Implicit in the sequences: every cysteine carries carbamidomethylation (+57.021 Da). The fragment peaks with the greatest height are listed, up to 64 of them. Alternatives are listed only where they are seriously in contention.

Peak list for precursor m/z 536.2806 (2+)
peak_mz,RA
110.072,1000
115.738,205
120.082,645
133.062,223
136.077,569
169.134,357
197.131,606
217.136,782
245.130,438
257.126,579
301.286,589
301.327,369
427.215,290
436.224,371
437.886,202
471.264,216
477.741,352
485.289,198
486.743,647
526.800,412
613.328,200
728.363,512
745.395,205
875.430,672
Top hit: VPFDAATLHT
Chance of being right: 99%
Theoretical neutral mass: 1070.5397 Da | Mass error: +6.5 ppm | Intensity explained: 66% | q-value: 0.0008 | Neutral mass: 1070.547 Da | Cleavage: one end was not made by the enzyme | Stretches of unproven order: T7-L8, H9-T10
Identified fragments:
110.072 imm(H)
120.082 imm(F)
169.134 a2
197.131 b2
217.136 internal-PF-CO
245.130 internal-PF
257.126 y2
471.264 y4
477.741 y9-H2O++
486.743 y9++
613.328 y6
728.363 y7
875.430 y8

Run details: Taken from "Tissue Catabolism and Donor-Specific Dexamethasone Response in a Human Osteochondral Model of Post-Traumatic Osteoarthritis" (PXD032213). Organism: Homo sapiens. Recorded for this sample: material: explant culture medium; clinical group: normal (Collins grade 0-1); treatment: mechanical injury + TNF-alpha/IL-6/sIL-6R; dose: 60% strain impact; 25 ng/mL TNF-alpha + 50 ng/mL IL-6 + 250 ng/mL sIL-6R; time: pooled medium days 3-21; medium: low-glucose phenol red-free DMEM. Protein cleavage by trypsin. Instrument used: Q Exactive HF-X. Fragmentation used: HCD.